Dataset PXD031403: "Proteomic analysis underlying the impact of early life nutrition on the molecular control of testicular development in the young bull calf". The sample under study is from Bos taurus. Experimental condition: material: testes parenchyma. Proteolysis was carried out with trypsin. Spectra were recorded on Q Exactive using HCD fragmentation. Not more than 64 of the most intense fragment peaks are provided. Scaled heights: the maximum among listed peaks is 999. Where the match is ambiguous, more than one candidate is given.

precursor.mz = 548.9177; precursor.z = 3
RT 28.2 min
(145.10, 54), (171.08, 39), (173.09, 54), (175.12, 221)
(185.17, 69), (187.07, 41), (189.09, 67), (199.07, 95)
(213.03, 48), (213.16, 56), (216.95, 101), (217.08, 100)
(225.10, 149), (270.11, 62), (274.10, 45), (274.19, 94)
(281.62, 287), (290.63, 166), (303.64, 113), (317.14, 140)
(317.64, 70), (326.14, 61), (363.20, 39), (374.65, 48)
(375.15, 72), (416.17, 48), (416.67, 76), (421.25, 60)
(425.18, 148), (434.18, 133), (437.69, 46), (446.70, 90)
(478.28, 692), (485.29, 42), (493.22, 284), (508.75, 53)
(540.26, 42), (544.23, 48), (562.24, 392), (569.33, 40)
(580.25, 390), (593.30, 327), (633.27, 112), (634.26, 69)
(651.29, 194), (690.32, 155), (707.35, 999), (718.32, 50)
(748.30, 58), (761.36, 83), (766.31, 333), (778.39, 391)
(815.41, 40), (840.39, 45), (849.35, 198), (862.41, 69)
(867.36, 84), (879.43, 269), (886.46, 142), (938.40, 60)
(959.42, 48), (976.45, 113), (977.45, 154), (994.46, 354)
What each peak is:
145.10,int TA-CO
173.09,int TA
175.12,y1+
187.07,int AD
189.09,int DT-CO
199.07,int DT-H2O
217.08,int DT
225.10,b2+
274.10,int SAD
274.19,y2+
281.62,b6-H2O++
290.63,b6++
317.14,b7-H2O++
326.14,b7++
374.65,b8-H2O++
375.15,b8-NH3++
421.25,y3+
425.18,b9-H2O++
434.18,b9++
478.28,y4+
493.22,b5+
562.24,b6-H2O+
580.25,b6+
593.30,y5+
633.27,b7-H2O+
634.26,b7-NH3+
651.29,b7+
690.32,y6-NH3+
707.35,y6+
748.30,b8-H2O+
761.36,y7-NH3+
766.31,b8+
778.39,y7+
849.35,b9-H2O+
862.41,y8-NH3+
867.36,b9+
879.43,y8+
938.40,b10+
976.45,y9-H2O+
994.46,y9+
Interpretation: HSGPNSADTANDGFVR
Match confidence: very high, 99%
Modifications: none
Matched intensity: 83%
Cleavages seen: 12 of 15
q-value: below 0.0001
From protein: Heterogeneous nuclear ribonucleoprotein F (HNRNPF, Q5E9J1)
Protein positions: 99-114
Order not fixed by the main ion series: H1-S2, G3-N5